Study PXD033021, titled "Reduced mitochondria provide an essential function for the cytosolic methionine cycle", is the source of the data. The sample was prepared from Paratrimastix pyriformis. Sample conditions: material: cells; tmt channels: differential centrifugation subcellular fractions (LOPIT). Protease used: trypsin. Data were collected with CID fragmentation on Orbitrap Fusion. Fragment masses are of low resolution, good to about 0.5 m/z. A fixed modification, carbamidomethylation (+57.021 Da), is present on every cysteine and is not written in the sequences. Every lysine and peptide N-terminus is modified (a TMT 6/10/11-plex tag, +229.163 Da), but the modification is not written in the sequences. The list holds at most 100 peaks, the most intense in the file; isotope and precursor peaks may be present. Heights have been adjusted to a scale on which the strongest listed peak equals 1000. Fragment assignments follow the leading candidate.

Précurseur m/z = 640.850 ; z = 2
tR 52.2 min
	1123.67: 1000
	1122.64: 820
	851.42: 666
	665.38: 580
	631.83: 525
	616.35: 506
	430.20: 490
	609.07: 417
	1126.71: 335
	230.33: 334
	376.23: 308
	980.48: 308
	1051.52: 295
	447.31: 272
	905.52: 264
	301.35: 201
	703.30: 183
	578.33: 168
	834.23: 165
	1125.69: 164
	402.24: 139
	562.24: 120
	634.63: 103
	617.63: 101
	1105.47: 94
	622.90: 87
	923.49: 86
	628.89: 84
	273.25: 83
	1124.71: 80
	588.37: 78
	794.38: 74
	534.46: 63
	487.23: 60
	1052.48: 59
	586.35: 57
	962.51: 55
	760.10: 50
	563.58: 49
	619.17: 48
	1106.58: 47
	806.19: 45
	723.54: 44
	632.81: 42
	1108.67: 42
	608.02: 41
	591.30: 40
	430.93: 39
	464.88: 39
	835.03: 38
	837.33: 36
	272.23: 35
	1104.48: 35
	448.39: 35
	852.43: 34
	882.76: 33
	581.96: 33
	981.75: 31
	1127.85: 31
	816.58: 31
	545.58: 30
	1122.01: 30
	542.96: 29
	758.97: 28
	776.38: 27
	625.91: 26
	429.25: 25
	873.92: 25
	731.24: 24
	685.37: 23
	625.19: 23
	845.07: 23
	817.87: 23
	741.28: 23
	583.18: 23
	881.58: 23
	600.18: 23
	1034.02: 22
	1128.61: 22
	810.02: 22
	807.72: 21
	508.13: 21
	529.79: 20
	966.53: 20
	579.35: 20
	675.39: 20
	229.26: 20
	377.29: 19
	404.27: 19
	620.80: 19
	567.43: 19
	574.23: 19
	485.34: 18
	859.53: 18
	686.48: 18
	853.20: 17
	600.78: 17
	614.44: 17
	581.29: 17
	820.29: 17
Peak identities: y1 +K (376.23), y2 +A (447.31), y3 +M (578.33), y4 +S (665.38), y5 +E (794.38), y6 +G (851.42), y7 +E (980.48), b1 +A (301.35), b2 +E (430.20), b3 +G (487.23), b4 +E (616.35), b5 +S (703.30), b6 +M (834.23), b7 +A (905.52), y2-H2O (429.25), y5-H2O (776.38), y7-H2O (962.51), b5-H2O (685.37), a1 (273.25), a2 (402.24), prec-H2O²⁺ (631.83), y1 iso1 (377.29), y2 iso1 (448.39), y3 iso1 (579.35), b6 iso1 (835.03), y6 iso1 (852.43)
Ranked matches:
  AEGESMAK, very strong
Mods: only the fixed ones | Elemental formula: C48[13C]8H95N11[15N]2O18S | Theoretical neutral mass: 1279.6848 Da | Explained intensity: 47% | Backbone bonds with an ion: 7 of 7 | Taxon: Paratrimastix pyriformis